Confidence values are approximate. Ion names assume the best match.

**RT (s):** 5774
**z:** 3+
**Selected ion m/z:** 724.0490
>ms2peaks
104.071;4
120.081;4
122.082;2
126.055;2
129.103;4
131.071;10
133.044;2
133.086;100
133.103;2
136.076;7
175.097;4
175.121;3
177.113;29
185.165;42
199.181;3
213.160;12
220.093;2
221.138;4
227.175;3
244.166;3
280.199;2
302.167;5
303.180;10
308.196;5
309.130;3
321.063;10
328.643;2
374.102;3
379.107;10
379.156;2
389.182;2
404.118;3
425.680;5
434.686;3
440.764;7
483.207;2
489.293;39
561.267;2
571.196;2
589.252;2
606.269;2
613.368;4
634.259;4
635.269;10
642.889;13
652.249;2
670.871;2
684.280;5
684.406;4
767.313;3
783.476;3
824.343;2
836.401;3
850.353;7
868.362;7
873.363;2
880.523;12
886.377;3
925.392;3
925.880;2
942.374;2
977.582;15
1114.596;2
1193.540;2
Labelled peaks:
mz,ion
175.121,y1
613.368,y5
684.406,y6
783.476,y7
880.523,y8
440.764,y8^2+
977.582,y9
489.293,y9^2+
642.889,y12^2+
309.130,b2
571.196,b4
684.280,b5
886.377,b7
767.313,b6-H2O
868.362,b7-H2O
434.686,b7-H2O^2+
483.207,b8-H2O^2+
308.196,int(PPL)
ID: NH[Carbamidomethyl]M[Oxidation]DITTPPLPPVAPEVLR [0.50] / [Carbamidomethyl]-NHM[Oxidation]DITTPPLPPVAPEVLR [0.25]
These differ only in where the modification sits.

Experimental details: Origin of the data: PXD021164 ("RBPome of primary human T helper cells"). Sampled organism(s): Homo sapiens. Digestion enzyme: trypsin. The measurements used Q Exactive HF as the mass spectrometer and HCD for fragmentation.